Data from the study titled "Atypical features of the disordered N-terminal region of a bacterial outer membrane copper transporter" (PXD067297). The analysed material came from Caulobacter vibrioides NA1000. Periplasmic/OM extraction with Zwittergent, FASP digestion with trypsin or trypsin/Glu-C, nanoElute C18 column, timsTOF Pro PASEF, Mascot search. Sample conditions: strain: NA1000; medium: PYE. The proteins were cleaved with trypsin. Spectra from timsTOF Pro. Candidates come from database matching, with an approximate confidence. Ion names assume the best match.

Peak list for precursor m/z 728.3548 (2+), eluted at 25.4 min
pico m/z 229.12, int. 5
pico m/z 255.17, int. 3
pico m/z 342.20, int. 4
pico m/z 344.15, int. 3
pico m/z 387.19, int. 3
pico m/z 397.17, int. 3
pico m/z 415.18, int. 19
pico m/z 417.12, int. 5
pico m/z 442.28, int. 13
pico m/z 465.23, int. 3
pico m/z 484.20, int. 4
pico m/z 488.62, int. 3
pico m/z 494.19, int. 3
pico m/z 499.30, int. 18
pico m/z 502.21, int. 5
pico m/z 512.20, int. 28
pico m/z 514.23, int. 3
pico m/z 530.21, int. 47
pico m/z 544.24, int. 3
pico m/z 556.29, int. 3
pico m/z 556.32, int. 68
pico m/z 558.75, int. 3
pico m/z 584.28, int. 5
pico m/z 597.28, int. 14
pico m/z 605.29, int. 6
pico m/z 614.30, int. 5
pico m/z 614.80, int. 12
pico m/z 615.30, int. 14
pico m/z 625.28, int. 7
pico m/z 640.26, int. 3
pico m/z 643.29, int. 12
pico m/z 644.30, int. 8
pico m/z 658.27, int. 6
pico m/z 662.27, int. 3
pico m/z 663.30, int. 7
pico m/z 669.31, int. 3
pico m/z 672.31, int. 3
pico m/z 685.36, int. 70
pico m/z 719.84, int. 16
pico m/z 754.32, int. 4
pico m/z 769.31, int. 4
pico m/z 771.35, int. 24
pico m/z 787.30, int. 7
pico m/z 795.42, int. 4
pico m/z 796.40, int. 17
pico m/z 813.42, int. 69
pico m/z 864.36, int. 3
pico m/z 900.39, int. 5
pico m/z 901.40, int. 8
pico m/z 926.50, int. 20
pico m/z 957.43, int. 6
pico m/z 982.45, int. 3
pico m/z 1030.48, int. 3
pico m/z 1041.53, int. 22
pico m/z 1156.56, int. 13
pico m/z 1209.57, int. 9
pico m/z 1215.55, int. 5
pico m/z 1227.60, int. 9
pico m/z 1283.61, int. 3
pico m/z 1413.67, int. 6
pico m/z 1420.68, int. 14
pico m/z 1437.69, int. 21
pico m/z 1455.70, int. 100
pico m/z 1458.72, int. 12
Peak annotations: 1455.70 (p), 685.36 (y7), 813.42 (y8), 556.32 (y6), 530.21 (b5), 512.20 (b5-H2O), 771.35 (b7), 1041.53 (y10), 926.50 (y9), 415.18 (b4), 499.30 (y5), 796.40 (y8-NH3), 719.84 (p-NH3^2), 615.30 (a6), 442.28 (y4), 1156.56 (y11), 643.29 (b6), 1227.60 (y12), 663.30 (y13-NH3^2), 625.28 (b6-H2O), 614.30 (y12^2), 229.12 (b2), 417.12 (internal-DADD), 900.39 (b8), 754.32 (b7-NH3), 387.19 (a4), 397.17 (b4-H2O)
Peptide candidates:
#1 LDADDLQQ(deam)GGPAVR (0.99)
Elemental formula: C60H98N18O24
Monoisotopic mass: 1454.7001 Da
Mass error: -3.5 ppm
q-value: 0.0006
Source protein: Autotransporter protein (CCNA_00290, A0A0H3C5K7)
Position in protein: 259-272
Stretches of unproven order: L1-D2, P11-R14